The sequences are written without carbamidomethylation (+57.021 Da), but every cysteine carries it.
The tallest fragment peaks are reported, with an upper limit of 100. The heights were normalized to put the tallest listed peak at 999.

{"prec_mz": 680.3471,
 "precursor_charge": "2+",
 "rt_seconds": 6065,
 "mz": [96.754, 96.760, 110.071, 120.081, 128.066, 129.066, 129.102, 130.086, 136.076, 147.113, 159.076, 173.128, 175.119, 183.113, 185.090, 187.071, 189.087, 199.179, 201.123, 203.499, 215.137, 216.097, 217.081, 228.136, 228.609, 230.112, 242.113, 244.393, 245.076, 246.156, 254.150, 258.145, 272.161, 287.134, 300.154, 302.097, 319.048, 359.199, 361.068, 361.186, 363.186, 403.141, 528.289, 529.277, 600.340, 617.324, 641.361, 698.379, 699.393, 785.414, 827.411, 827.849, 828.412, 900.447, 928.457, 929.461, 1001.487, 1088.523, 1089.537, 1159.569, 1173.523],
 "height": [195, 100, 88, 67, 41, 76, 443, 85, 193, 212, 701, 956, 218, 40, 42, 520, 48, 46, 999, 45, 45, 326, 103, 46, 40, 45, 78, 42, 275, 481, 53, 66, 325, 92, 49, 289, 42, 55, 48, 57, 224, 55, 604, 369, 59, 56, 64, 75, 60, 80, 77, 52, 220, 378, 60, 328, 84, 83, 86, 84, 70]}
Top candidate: SLASTN[+0.9840]SGLPANAR (about even); alternatively SLASTNSGLPAN[+0.9840]AR (less likely)
The peaks do not settle the modification site.
Precursor neutral mass: 1358.680 Da
Peak identities (top candidate): 159.076 (internal-AS) | 173.128 (a2) | 175.119 (y1) | 183.113 (b2-18) | 189.087 (internal-ST) | 201.123 (b2) | 217.081 (internal-TN[+0.9840]) | 246.156 (y2) | 254.150 (b3-18) | 258.145 (internal-SGL) | 272.161 (b3) | 359.199 (b4) | 528.289 (y5) | 641.361 (y6) | 785.414 (y8) | 900.447 (y9) | 929.461 (b10) | 1001.487 (y10) | 1088.523 (y11) | 1159.569 (y12)

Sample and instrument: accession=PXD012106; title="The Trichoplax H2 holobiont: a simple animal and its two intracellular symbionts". Species sampled: Trichoplax sp. H2. Experimental condition: material: whole animals. Proteins were subjected to digestion with trypsin. Spectra from Q Exactive, fragmentation method HCD.